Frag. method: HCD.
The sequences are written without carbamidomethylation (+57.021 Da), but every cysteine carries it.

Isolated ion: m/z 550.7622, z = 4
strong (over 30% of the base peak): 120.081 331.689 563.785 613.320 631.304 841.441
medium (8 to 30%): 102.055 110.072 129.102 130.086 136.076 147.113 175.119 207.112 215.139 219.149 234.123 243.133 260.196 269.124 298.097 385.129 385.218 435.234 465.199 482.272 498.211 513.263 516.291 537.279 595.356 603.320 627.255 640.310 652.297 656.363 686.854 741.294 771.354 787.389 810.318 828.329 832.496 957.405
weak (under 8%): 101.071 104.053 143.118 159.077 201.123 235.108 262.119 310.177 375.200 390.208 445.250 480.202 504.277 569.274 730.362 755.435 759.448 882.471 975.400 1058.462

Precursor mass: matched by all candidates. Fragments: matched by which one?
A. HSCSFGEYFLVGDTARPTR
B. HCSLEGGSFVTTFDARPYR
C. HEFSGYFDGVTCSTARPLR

Which one? B, HCSLEGGSFVTTFDARPYR. The b and y ions that match come to 2 for A, 16 for B and 1 for C.

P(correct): 99%
Peak annotations: 102.055 (immonium E), 110.072 (immonium H), 120.081 (immonium F), 136.076 (immonium Y), 175.119 (y_1), 201.123 (int(SL)), 207.112 (int(SF-CO)), 215.139 (int(LE-CO)), 235.108 (int(SF)), 243.133 (int(LE)), 298.097 (b_2), 331.689 (y_5^2), 385.129 (b_3), 435.234 (y_3), 465.199 (int(TTFD)), 480.202 (b_4-H2O), 498.211 (b_4), 513.263 (y_8^2), 563.785 (y_9^2), 613.320 (y_10^2), 627.255 (b_5), 686.854 (y_11^2), 730.362 (y_12^2), 741.294 (b_7), 787.389 (y_14^2), 810.318 (b_8-H2O), 828.329 (b_8), 975.400 (b_9)